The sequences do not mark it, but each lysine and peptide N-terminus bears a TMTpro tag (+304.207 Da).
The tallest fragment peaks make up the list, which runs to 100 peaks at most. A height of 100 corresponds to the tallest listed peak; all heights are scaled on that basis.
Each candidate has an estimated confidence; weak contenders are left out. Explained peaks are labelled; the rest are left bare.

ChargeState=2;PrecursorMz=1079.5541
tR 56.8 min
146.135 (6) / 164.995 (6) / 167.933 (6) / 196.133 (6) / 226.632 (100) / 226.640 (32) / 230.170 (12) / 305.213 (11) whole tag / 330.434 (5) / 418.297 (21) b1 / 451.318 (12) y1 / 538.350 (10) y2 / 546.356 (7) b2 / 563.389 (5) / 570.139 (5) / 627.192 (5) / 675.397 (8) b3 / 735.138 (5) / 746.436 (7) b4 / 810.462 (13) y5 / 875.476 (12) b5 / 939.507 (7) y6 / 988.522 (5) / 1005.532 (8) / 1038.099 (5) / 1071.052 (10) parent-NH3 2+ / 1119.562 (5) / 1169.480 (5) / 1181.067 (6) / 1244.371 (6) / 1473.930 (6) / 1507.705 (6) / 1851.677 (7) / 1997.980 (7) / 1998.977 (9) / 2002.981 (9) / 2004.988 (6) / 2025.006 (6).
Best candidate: LQEAEENTEASNSK
Est. probability: 0.99
Theoretical neutral mass: 2157.1047 Da; Precursor error: -5.1 ppm; Protein: Myosin, heavy polypeptide 13, skeletal muscle (Myh13, B1AR69)

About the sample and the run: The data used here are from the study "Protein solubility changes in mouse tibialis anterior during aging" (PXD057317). Sample origin: Mus musculus. Tissue fractions run on short SDS gels, in-gel trypsin digestion, 18-plex TMT labelling, pooled, basic pH reverse-phase HPLC fractionation, nano C18 LC-MS/MS (90 min) on Orbitrap Exploris 480, data-dependent HCD. The sample: material: tibialis anterior muscle; fraction: 42. Enzyme used for proteolysis: trypsin. Instrument used: Orbitrap Exploris 480. Fragmentation used: HCD.